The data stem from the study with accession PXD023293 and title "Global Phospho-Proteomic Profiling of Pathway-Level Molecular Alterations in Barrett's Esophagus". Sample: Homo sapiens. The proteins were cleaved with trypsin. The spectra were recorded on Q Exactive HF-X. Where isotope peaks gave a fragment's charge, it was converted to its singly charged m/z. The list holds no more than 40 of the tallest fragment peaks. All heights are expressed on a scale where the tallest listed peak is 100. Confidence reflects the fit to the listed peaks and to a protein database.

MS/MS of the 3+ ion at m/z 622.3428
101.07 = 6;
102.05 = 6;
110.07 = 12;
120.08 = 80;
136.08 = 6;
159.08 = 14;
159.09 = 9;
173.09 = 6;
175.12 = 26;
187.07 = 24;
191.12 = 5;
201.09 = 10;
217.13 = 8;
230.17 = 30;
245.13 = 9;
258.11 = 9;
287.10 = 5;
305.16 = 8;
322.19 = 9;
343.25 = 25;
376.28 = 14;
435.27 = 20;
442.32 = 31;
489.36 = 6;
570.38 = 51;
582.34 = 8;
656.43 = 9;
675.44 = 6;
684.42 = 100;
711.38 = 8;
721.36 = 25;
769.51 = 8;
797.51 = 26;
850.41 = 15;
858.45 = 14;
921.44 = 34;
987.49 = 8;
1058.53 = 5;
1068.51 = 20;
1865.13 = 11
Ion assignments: 684.42 b4+ | 120.08 Imm-F | 570.38 b3+ | 921.44 y8+ | 442.32 b2+ | 230.17 tag ion | 797.51 b5+ | 175.12 y1+ | 343.25 b1+ | 721.36 y6+ | 187.07 int(EG) | 1068.51 y9+ | 435.27 y3+ | 850.41 y7+ | 159.08 int(EG-CO) | 201.09 int(AE) | 656.43 a4+ | 322.19 y2+ | 258.11 int(AEG) | 305.16 y2-NH3+ | 769.51 a5+ | 102.05 Imm-E | 173.09 int(AE-CO) | 101.07 Imm-Q | 287.10 int(GND)
Call: (tmt)-LVQNLFAEGNDLFR (99%)
Chemical formula: C82[13C]4H134N21[15N]O24 | Calculated mass: 1864.0046 Da | Bond coverage: 11 of 13 | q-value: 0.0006 | Observed mass: 1864.007 Da | Stretches of unproven order: G9-D11